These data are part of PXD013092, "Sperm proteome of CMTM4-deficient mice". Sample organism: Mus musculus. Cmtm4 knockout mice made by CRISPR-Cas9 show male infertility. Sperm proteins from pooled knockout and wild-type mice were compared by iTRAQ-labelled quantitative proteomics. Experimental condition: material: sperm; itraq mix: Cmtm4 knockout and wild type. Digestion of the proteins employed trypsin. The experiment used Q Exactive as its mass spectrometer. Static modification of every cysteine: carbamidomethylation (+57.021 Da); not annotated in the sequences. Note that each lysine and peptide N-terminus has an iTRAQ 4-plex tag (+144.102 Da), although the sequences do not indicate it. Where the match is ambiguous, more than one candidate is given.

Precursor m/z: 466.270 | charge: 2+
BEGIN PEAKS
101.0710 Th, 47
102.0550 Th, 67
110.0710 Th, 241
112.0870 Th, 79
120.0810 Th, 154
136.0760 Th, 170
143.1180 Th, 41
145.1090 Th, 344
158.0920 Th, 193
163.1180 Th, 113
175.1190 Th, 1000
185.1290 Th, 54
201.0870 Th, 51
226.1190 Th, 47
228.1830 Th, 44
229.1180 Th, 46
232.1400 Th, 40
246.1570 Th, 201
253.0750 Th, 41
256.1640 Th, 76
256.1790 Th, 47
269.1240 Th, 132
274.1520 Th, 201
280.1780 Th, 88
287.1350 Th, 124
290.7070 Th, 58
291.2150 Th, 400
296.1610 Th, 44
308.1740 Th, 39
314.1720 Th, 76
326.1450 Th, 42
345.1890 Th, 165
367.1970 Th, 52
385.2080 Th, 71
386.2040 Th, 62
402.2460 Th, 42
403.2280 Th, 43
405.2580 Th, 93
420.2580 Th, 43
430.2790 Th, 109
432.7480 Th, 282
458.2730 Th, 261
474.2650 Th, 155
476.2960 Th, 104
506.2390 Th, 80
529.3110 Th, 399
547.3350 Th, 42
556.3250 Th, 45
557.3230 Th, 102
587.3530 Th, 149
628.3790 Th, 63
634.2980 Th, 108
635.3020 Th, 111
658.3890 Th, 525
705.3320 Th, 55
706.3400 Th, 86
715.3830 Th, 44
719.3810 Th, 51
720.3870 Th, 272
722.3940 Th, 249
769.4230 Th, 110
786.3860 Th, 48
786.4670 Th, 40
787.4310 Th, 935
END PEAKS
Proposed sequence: EALAVER
Est. probability: 99%
Close rivals: none
Modifications: only the fixed ones
Molecular formula: C37[13C]3H70N11[15N]O13
Protein match: Lon protease homolog, mitochondrial (Lonp1, Q8CGK3)
Precursor neutral mass: 930.525 Da
Annotation:
175.1190,y1
658.3890,y6
529.3110,b4
145.1090,tag ion
458.2730,b3
274.1520,b1
246.1570,a1
158.0920,y1-NH3
345.1890,b2
474.2650,y4
587.3530,y5
287.1350,y2-NH3
430.2790,a3
112.0870,Imm-R-NH3
256.1640,internal ALA
102.0550,Imm-E
628.3790,b5
386.2040,y3-NH3
403.2280,y3